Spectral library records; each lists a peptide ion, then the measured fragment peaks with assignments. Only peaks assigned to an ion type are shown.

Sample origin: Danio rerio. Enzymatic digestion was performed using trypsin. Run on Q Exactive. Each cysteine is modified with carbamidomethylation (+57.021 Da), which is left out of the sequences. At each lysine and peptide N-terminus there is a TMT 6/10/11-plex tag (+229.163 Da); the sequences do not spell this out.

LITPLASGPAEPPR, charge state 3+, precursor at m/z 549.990
```
369.225 (100) (y3)
230.171 (95) (whole tag)
557.385 (74) (b3)
539.376 (69) (b3-H2O)
343.255 (34) (b1)
456.340 (33) (b2)
352.199 (32) (y3-NH3)
666.359 (31) (y6)
767.518 (28) (b5)
810.413 (28) (y8)
```
Estimated confidence: 99%

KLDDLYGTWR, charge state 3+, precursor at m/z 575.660
```
230.171 (100) (whole tag)
465.787 (83) (b4^2)
159.092 (52) (immonium W)
175.119 (36) (y1)
795.415 (30) (y6)
910.444 (24) (y7)
136.076 (23) (immonium Y)
408.272 (22) (b3^2)
632.375 (10) (b7^2)
522.327 (10) (b5^2)
344.172 (9) (y2-NH3)
603.860 (8) (b6^2)
682.335 (7) (y5)
519.270 (6) (y4)
```
Estimated confidence: 99%

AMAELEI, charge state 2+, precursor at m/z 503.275
```
632.328 (100) (b4)
432.248 (49) (b2)
604.333 (45) (a4)
102.055 (36) (immonium E)
230.171 (26) (whole tag)
301.207 (24) (b1)
132.102 (21) (y1)
243.134 (15) (y2-H2O)
475.291 (12) (a3)
273.212 (12) (a1)
404.254 (5) (a2)
```
Estimated confidence: 99%

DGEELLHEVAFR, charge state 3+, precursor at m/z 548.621
```
110.072 (100) (immonium H)
660.304 (66) (b4)
230.170 (49) (whole tag)
120.081 (42) (immonium F)
632.309 (28) (a4)
531.263 (26) (b3)
175.119 (25) (y1)
773.387 (25) (b5)
492.293 (22) (y4)
621.337 (22) (y5)
758.393 (22) (y6)
267.109 (12) (internal-HE)
745.392 (11) (a5)
102.056 (11) (immonium E)
886.474 (10) (b6)
158.093 (10) (y1-NH3)
305.161 (8) (y2-NH3)
503.267 (8) (a3)
345.197 (7) (b1)
249.098 (7) (internal-HE-H2O)
379.702 (4) (y6^2)
402.219 (4) (b2)
201.124 (3) (internal-EV-CO)
380.194 (3) (internal-LHE)
393.225 (3) (y3)
858.480 (3) (a6)
239.114 (3) (internal-HE-CO)
376.198 (2) (y3-NH3)
259.093 (2) (internal-EE)
374.225 (2) (a2)
229.120 (2) (internal-EV)
```
Estimated confidence: 99%